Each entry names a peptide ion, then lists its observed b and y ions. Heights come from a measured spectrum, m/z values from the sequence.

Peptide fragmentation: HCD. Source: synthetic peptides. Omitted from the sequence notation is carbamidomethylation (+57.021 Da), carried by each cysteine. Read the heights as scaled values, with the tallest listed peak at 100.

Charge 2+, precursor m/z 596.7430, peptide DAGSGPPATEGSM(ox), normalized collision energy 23
  m/z 166.053 intensiteit 100 (y1)
  m/z 187.071 intensiteit 28 (b2)
  m/z 244.093 intensiteit 26 (b3)
  m/z 253.085 intensiteit 44 (y2)
  m/z 310.107 intensiteit 85 (y3)
  m/z 331.125 intensiteit 51 (b4)
  m/z 388.146 intensiteit 45 (b5)
  m/z 439.149 intensiteit 48 (y4)
  m/z 485.199 intensiteit 16 (b6)
  m/z 540.197 intensiteit 95 (y5)
  m/z 582.252 intensiteit 16 (b7)
  m/z 611.234 intensiteit 30 (y6)
  m/z 653.289 intensiteit 56 (b8)
  m/z 708.287 intensiteit 48 (y7)
  m/z 754.337 intensiteit 30 (b9)
  m/z 805.340 intensiteit 96 (y8)
  m/z 862.361 intensiteit 66 (y9)
  m/z 883.379 intensiteit 43 (b10)
  m/z 940.401 intensiteit 22 (b11)
  m/z 949.393 intensiteit 15 (y10)
  m/z 1006.415 intensiteit 12 (y11)
  m/z 1027.433 intensiteit 35 (b12)

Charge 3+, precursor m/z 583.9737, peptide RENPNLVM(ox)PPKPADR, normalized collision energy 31
  m/z 175.119 intensiteit 27 (y1)
  m/z 229.622 intensiteit 1 (y4++)
  m/z 249.127 intensiteit 1 (b4++)
  m/z 286.151 intensiteit 2 (b2)
  m/z 290.146 intensiteit 1 (y2)
  m/z 293.669 intensiteit 1 (y5++)
  m/z 306.148 intensiteit 33 (b5++)
  m/z 342.195 intensiteit 8 (y6++)
  m/z 361.183 intensiteit 1 (y3)
  m/z 362.690 intensiteit 52 (b6++)
  m/z 390.722 intensiteit 100 (y7++)
  m/z 400.194 intensiteit 14 (b3)
  m/z 412.225 intensiteit 29 (b7++)
  m/z 458.236 intensiteit 29 (y4)
  m/z 464.239 intensiteit 24 (y8++)
  m/z 485.742 intensiteit 10 (b8++)
  m/z 513.774 intensiteit 3 (y9++)
  m/z 534.269 intensiteit 1 (b9++)
  m/z 570.316 intensiteit 3 (y10++)
  m/z 586.331 intensiteit 6 (y5)
  m/z 611.290 intensiteit 44 (b5)
  m/z 675.864 intensiteit 2 (y12++)
  m/z 683.383 intensiteit 33 (y6)
  m/z 724.374 intensiteit 56 (b6)
  m/z 732.885 intensiteit 1 (y13++)
  m/z 780.436 intensiteit 98 (y7)
  m/z 788.401 intensiteit 8 (b14++)
  m/z 797.406 intensiteit 1 (y14++)
  m/z 823.442 intensiteit 37 (b7)
  m/z 927.472 intensiteit 15 (y8)
  m/z 970.477 intensiteit 20 (b8)
  m/z 1026.540 intensiteit 2 (y9)
  m/z 1139.624 intensiteit 1 (y10)

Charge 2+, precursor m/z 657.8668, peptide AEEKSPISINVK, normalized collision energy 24
  m/z 147.113 intensiteit 16 (y1)
  m/z 201.087 intensiteit 31 (b2)
  m/z 246.181 intensiteit 13 (y2)
  m/z 330.130 intensiteit 24 (b3)
  m/z 360.224 intensiteit 16 (y3)
  m/z 421.716 intensiteit 1 (b8++)
  m/z 429.258 intensiteit 1 (y8++)
  m/z 458.225 intensiteit 33 (b4)
  m/z 473.308 intensiteit 6 (y4)
  m/z 478.258 intensiteit 2 (b9++)
  m/z 493.306 intensiteit 27 (y9++)
  m/z 535.280 intensiteit 15 (b10++)
  m/z 545.257 intensiteit 47 (b5)
  m/z 557.827 intensiteit 93 (y10++)
  m/z 560.340 intensiteit 18 (y5)
  m/z 584.814 intensiteit 7 (b11++)
  m/z 622.348 intensiteit 10 (y11++)
  m/z 642.309 intensiteit 2 (b6)
  m/z 673.424 intensiteit 3 (y6)
  m/z 755.393 intensiteit 11 (b7)
  m/z 770.477 intensiteit 100 (y7)
  m/z 842.425 intensiteit 5 (b8)
  m/z 857.509 intensiteit 95 (y8)
  m/z 955.509 intensiteit 8 (b9)
  m/z 985.604 intensiteit 16 (y9)
  m/z 1069.552 intensiteit 11 (b10)
  m/z 1114.647 intensiteit 9 (y10)
  m/z 1168.621 intensiteit 10 (b11)

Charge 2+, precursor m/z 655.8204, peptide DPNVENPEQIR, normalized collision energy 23
  m/z 175.119 intensiteit 6 (y1)
  m/z 213.087 intensiteit 8 (b2)
  m/z 288.203 intensiteit 6 (y2)
  m/z 321.682 intensiteit 1 (y5++)
  m/z 327.130 intensiteit 26 (b3)
  m/z 416.262 intensiteit 4 (y3)
  m/z 426.198 intensiteit 51 (b4)
  m/z 443.225 intensiteit 1 (y7++)
  m/z 492.759 intensiteit 1 (y8++)
  m/z 545.304 intensiteit 2 (y4)
  m/z 549.781 intensiteit 7 (y9++)
  m/z 555.241 intensiteit 23 (b5)
  m/z 598.307 intensiteit 19 (y10++)
  m/z 642.357 intensiteit 51 (y5)
  m/z 669.284 intensiteit 17 (b6)
  m/z 756.400 intensiteit 37 (y6)
  m/z 885.442 intensiteit 100 (y7)
  m/z 895.379 intensiteit 2 (b8)
  m/z 984.511 intensiteit 18 (y8)
  m/z 1023.438 intensiteit 2 (b9)
  m/z 1098.554 intensiteit 9 (y9)
  m/z 1136.522 intensiteit 2 (b10)

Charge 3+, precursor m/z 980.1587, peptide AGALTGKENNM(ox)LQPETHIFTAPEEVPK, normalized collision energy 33
  m/z 129.066 intensiteit 3 (b2)
  m/z 147.113 intensiteit 13 (y1)
  m/z 200.103 intensiteit 19 (b3)
  m/z 244.166 intensiteit 100 (y2)
  m/z 313.187 intensiteit 5 (b4)
  m/z 343.234 intensiteit 6 (y3)
  m/z 414.235 intensiteit 6 (b5)
  m/z 472.277 intensiteit 3 (y4)
  m/z 478.743 intensiteit 3 (b10++)
  m/z 552.261 intensiteit 3 (b11++)
  m/z 698.372 intensiteit 13 (y6)
  m/z 728.394 intensiteit 6 (b8)
  m/z 769.409 intensiteit 4 (y7)
  m/z 797.909 intensiteit 4 (y14++)
  m/z 842.437 intensiteit 4 (b9)
  m/z 870.457 intensiteit 8 (y8)
  m/z 904.933 intensiteit 5 (b17++)
  m/z 1017.525 intensiteit 15 (y9)
  m/z 1130.609 intensiteit 5 (y10)
  m/z 1267.668 intensiteit 4 (y11)
  m/z 1344.658 intensiteit 5 (b13)

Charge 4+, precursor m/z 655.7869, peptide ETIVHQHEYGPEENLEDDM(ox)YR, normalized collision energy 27
  m/z 175.119 intensiteit 7 (y1)
  m/z 231.098 intensiteit 3 (b2)
  m/z 338.182 intensiteit 11 (y2)
  m/z 344.182 intensiteit 3 (b3)
  m/z 358.139 intensiteit 5 (y5++)
  m/z 422.661 intensiteit 3 (y6++)
  m/z 443.250 intensiteit 4 (b4)
  m/z 479.203 intensiteit 8 (y7++)
  m/z 485.218 intensiteit 12 (y3)
  m/z 555.250 intensiteit 2 (b14+++)
  m/z 569.270 intensiteit 7 (b9++)
  m/z 592.944 intensiteit 4 (b15+++)
  m/z 597.781 intensiteit 11 (b10++)
  m/z 600.245 intensiteit 21 (y4)
  m/z 646.307 intensiteit 6 (b11++)
  m/z 710.828 intensiteit 44 (b12++)
  m/z 715.272 intensiteit 95 (y5)
  m/z 775.350 intensiteit 51 (b13++)
  m/z 832.371 intensiteit 100 (b14++)
  m/z 844.314 intensiteit 72 (y6)
  m/z 888.913 intensiteit 13 (b15++)
  m/z 957.398 intensiteit 6 (y7)
  m/z 974.469 intensiteit 5 (b8)
  m/z 1071.441 intensiteit 3 (y8)
  m/z 1137.532 intensiteit 5 (b9)
  m/z 1194.554 intensiteit 5 (b10)

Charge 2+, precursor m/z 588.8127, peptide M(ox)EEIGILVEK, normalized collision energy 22
  m/z 147.113 intensiteit 8 (y1)
  m/z 276.155 intensiteit 25 (y2)
  m/z 277.085 intensiteit 54 (b2)
  m/z 375.224 intensiteit 17 (y3)
  m/z 386.252 intensiteit 1 (y7++)
  m/z 406.128 intensiteit 54 (b3)
  m/z 450.774 intensiteit 1 (y8++)
  m/z 488.308 intensiteit 33 (y4)
  m/z 519.212 intensiteit 35 (b4)
  m/z 576.233 intensiteit 7 (b5)
  m/z 601.392 intensiteit 10 (y5)
  m/z 658.413 intensiteit 100 (y6)
  m/z 689.317 intensiteit 15 (b6)
  m/z 771.497 intensiteit 60 (y7)
  m/z 802.401 intensiteit 11 (b7)
  m/z 900.540 intensiteit 59 (y8)
  m/z 1029.583 intensiteit 10 (y9)

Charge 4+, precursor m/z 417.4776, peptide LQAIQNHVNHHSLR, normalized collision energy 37
  m/z 175.119 intensiteit 78 (y1)
  m/z 242.150 intensiteit 29 (b2)
  m/z 256.651 intensiteit 45 (y4++)
  m/z 288.203 intensiteit 17 (y2)
  m/z 313.187 intensiteit 13 (b3)
  m/z 325.180 intensiteit 16 (y5++)
  m/z 333.846 intensiteit 5 (y8+++)
  m/z 375.235 intensiteit 96 (y3)
  m/z 382.202 intensiteit 16 (y6++)
  m/z 431.736 intensiteit 6 (y7++)
  m/z 500.265 intensiteit 36 (y8++)
  m/z 512.294 intensiteit 100 (y4)
  m/z 557.287 intensiteit 18 (y9++)
  m/z 621.316 intensiteit 5 (y10++)
  m/z 649.353 intensiteit 57 (y5)
  m/z 763.396 intensiteit 99 (y6)
  m/z 862.464 intensiteit 47 (y7)
  m/z 999.523 intensiteit 12 (y8)

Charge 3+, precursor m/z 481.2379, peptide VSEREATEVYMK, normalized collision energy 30
  m/z 147.113 intensiteit 15 (y1)
  m/z 187.108 intensiteit 5 (b2)
  m/z 278.153 intensiteit 17 (y2)
  m/z 441.217 intensiteit 14 (y3)
  m/z 451.714 intensiteit 3 (b8++)
  m/z 472.251 intensiteit 13 (b4)
  m/z 540.285 intensiteit 9 (y4)
  m/z 563.782 intensiteit 4 (y9++)
  m/z 601.294 intensiteit 1 (b5)
  m/z 628.303 intensiteit 17 (y10++)
  m/z 669.328 intensiteit 6 (y5)
  m/z 671.819 intensiteit 100 (y11++)
  m/z 672.331 intensiteit 79 (b6)
  m/z 770.375 intensiteit 4 (y6)
  m/z 773.379 intensiteit 2 (b7)
  m/z 841.412 intensiteit 1 (y7)
  m/z 902.421 intensiteit 17 (b8)
  m/z 970.455 intensiteit 1 (y8)
  m/z 1001.490 intensiteit 1 (b9)

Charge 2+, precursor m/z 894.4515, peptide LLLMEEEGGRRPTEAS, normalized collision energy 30
  m/z 177.087 intensiteit 4 (y2)
  m/z 227.175 intensiteit 100 (b2)
  m/z 340.259 intensiteit 50 (b3)
  m/z 465.741 intensiteit 29 (y9++)
  m/z 471.300 intensiteit 6 (b4)
  m/z 504.230 intensiteit 20 (y5)
  m/z 530.263 intensiteit 40 (y10++)
  m/z 594.784 intensiteit 45 (y11++)
  m/z 600.343 intensiteit 6 (b5)
  m/z 642.840 intensiteit 35 (b11++)
  m/z 659.305 intensiteit 6 (y12++)
  m/z 660.331 intensiteit 16 (y6)
  m/z 724.825 intensiteit 11 (y13++)
  m/z 781.367 intensiteit 27 (y14++)
  m/z 806.412 intensiteit 64 (b14++)
  m/z 816.432 intensiteit 5 (y7)
  m/z 837.909 intensiteit 10 (y15++)
  m/z 841.930 intensiteit 24 (b15++)
  m/z 858.428 intensiteit 4 (b7)
  m/z 873.454 intensiteit 30 (y8)
  m/z 930.475 intensiteit 15 (y9)
  m/z 1059.518 intensiteit 8 (y10)
  m/z 1128.572 intensiteit 10 (b10)
  m/z 1188.560 intensiteit 4 (y11)
  m/z 1448.643 intensiteit 4 (y13)

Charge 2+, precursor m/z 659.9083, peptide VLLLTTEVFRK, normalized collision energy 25
  m/z 147.113 intensiteit 9 (y1)
  m/z 213.160 intensiteit 79 (b2)
  m/z 303.214 intensiteit 6 (y2)
  m/z 326.244 intensiteit 79 (b3)
  m/z 390.224 intensiteit 1 (y6++)
  m/z 439.328 intensiteit 15 (b4)
  m/z 440.748 intensiteit 7 (y7++)
  m/z 450.282 intensiteit 10 (y3)
  m/z 497.290 intensiteit 25 (y8++)
  m/z 540.376 intensiteit 8 (b5)
  m/z 549.351 intensiteit 15 (y4)
  m/z 553.832 intensiteit 100 (y9++)
  m/z 586.856 intensiteit 5 (b10++)
  m/z 610.374 intensiteit 27 (y10++)
  m/z 641.423 intensiteit 1 (b6)
  m/z 678.393 intensiteit 18 (y5)
  m/z 770.466 intensiteit 2 (b7)
  m/z 779.441 intensiteit 42 (y6)
  m/z 869.534 intensiteit 2 (b8)
  m/z 880.489 intensiteit 89 (y7)
  m/z 993.573 intensiteit 57 (y8)
  m/z 1106.657 intensiteit 41 (y9)
  m/z 1172.704 intensiteit 3 (b10)
  m/z 1219.741 intensiteit 2 (y10)

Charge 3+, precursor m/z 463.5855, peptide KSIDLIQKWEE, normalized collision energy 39
  m/z 148.060 intensiteit 89 (y1)
  m/z 216.134 intensiteit 11 (b2)
  m/z 277.103 intensiteit 4 (y2)
  m/z 329.218 intensiteit 39 (b3)
  m/z 444.245 intensiteit 86 (b4)
  m/z 463.182 intensiteit 15 (y3)
  m/z 557.329 intensiteit 100 (b5)
  m/z 591.277 intensiteit 22 (y4)
  m/z 621.348 intensiteit 2 (b10++)
  m/z 670.413 intensiteit 7 (b6)
  m/z 719.336 intensiteit 12 (y5)
  m/z 798.472 intensiteit 5 (b7)

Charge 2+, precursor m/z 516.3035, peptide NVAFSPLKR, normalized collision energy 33
  m/z 175.119 intensiteit 9 (y1)
  m/z 214.119 intensiteit 35 (b2)
  m/z 257.179 intensiteit 1 (y4++)
  m/z 285.156 intensiteit 16 (b3)
  m/z 300.695 intensiteit 4 (y5++)
  m/z 303.214 intensiteit 1 (y2)
  m/z 374.229 intensiteit 3 (y6++)
  m/z 409.748 intensiteit 14 (y7++)
  m/z 416.298 intensiteit 1 (y3)
  m/z 432.224 intensiteit 1 (b4)
  m/z 459.282 intensiteit 4 (y8++)
  m/z 513.351 intensiteit 17 (y4)
  m/z 519.256 intensiteit 1 (b5)
  m/z 600.383 intensiteit 29 (y5)
  m/z 747.451 intensiteit 44 (y6)
  m/z 818.488 intensiteit 100 (y7)
  m/z 917.557 intensiteit 1 (y8)

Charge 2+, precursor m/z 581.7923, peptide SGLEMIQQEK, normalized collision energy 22
  m/z 145.061 intensiteit 4 (b2)
  m/z 147.113 intensiteit 16 (y1)
  m/z 258.145 intensiteit 50 (b3)
  m/z 276.155 intensiteit 13 (y2)
  m/z 323.182 intensiteit 1 (y5++)
  m/z 387.187 intensiteit 58 (b4)
  m/z 388.702 intensiteit 2 (y6++)
  m/z 404.214 intensiteit 24 (y3)
  m/z 453.223 intensiteit 10 (y7++)
  m/z 509.766 intensiteit 40 (y8++)
  m/z 518.228 intensiteit 40 (b5)
  m/z 532.273 intensiteit 60 (y4)
  m/z 538.276 intensiteit 9 (y9++)
  m/z 631.312 intensiteit 26 (b6)
  m/z 645.357 intensiteit 67 (y5)
  m/z 759.371 intensiteit 13 (b7)
  m/z 776.397 intensiteit 100 (y6)
  m/z 887.429 intensiteit 12 (b8)
  m/z 905.440 intensiteit 92 (y7)
  m/z 1016.472 intensiteit 9 (b9)
  m/z 1018.524 intensiteit 5 (y8)
  m/z 1075.545 intensiteit 1 (y9)